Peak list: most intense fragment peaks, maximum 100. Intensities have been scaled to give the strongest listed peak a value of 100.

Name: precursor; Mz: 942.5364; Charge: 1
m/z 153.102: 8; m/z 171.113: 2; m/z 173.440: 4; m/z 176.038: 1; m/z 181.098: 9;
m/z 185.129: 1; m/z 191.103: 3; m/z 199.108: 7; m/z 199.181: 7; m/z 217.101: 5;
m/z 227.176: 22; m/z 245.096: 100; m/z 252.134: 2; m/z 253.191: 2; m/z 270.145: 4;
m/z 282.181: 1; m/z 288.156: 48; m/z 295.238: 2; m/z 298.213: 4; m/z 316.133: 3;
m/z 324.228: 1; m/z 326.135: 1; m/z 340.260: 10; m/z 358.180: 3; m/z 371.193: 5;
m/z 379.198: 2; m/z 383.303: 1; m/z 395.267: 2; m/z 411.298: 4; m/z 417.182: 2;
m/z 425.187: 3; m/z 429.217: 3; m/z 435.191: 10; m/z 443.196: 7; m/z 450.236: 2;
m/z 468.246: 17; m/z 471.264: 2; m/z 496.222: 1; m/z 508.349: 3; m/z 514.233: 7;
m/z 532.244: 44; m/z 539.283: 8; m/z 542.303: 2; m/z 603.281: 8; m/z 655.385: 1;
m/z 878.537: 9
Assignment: LLIAPM(+15.99)PTA (prob. 0.99)
Chemical formula: C43H75N9O12S
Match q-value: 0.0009
Order not shown by the fragments: T8-A9
Annotation:
- PM(+15.99) internal, 245.096
- y3, 288.156
- y5, 532.244
- b2, 227.176
- y5-CH4SO, 468.246
- b3, 340.260
- y4, 435.191
- prec-CH4SO, 878.537
- PT-H2O internal, 181.098
- y6-CH4SO, 539.283
- y6, 603.281
- a2, 199.181
- PT internal, 199.108
- y5-H2O, 514.233
- PM(+15.99)PT internal, 443.196
- PM(+15.99)-CO internal, 217.101
- y4-CH4SO, 371.193
- y3-H2O, 270.145
- LIA internal, 298.213
- b4, 411.298
- IAPM(+15.99) internal, 429.217
- b5, 508.349
- APM(+15.99) internal, 316.133
- y2, 191.103
- y4-H2O, 417.182
- LIAP internal, 395.267
- PT-CO internal, 171.113
- IAP internal, 282.181
- a4, 383.303
- b6, 655.385
- IA internal, 185.129

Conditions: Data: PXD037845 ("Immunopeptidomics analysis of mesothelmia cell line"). Sample source (organism): Homo sapiens. Proteolytic digestion was not part of the sample preparation. MS/MS acquired on Orbitrap Fusion.